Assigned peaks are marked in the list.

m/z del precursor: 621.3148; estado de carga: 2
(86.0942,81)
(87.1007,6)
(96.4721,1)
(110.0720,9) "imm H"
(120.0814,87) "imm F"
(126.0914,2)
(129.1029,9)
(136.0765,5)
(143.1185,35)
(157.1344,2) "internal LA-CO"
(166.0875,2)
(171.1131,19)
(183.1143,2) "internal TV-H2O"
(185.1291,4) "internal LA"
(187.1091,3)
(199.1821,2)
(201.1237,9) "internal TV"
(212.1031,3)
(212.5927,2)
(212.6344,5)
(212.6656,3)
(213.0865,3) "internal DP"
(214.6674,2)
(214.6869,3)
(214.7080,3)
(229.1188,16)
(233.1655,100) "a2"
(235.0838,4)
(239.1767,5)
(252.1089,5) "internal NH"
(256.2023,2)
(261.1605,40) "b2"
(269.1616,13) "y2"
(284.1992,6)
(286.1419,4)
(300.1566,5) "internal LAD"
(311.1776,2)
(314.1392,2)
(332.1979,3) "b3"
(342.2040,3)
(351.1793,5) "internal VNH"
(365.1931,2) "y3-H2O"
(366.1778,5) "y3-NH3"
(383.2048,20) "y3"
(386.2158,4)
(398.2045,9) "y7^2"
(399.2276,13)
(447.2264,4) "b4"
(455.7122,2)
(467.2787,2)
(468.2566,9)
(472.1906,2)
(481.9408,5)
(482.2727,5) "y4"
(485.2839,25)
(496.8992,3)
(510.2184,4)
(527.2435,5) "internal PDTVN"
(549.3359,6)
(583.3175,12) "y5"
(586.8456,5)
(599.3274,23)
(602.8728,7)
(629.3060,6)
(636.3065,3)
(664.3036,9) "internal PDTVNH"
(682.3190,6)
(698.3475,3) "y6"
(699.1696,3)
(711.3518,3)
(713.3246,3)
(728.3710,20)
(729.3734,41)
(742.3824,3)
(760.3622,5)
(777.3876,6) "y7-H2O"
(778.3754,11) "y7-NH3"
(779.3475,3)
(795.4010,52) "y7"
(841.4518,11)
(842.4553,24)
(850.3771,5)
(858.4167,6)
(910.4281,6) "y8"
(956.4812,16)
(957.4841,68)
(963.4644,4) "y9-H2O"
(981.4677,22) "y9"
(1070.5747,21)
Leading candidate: FLADPDTVNHL [confident, 99%]
Modifications: none | Chemical formula: C56H84N14O18 | Precursor mass error: +5.0 ppm | Matched intensity: 44% | Bond coverage: 8 of 10 | Protein match: Sorting nexin-14 (SNX14, Q9Y5W7) | Position in protein: 285-295 | Measured neutral mass: 1240.615 Da | Residues the ladder does not order: F1-L2, H10-L11
Another precursor seems to contribute: GLIDIENPNRV (2+), giving b2 171.1131, b3 284.1992, b4 399.2276, y4 485.2839, y5 599.3274, y6 728.3710, y7 841.4518, y8 956.4812

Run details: Species of origin: Homo sapiens. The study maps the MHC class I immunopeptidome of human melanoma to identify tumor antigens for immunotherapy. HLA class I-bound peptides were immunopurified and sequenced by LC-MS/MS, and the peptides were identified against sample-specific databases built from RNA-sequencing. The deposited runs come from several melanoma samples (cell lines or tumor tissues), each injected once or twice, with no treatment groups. Experimental condition: extract: MHC class I immunoprecipitated peptides. Digestion enzyme: none used. The spectra were recorded on orbitrap.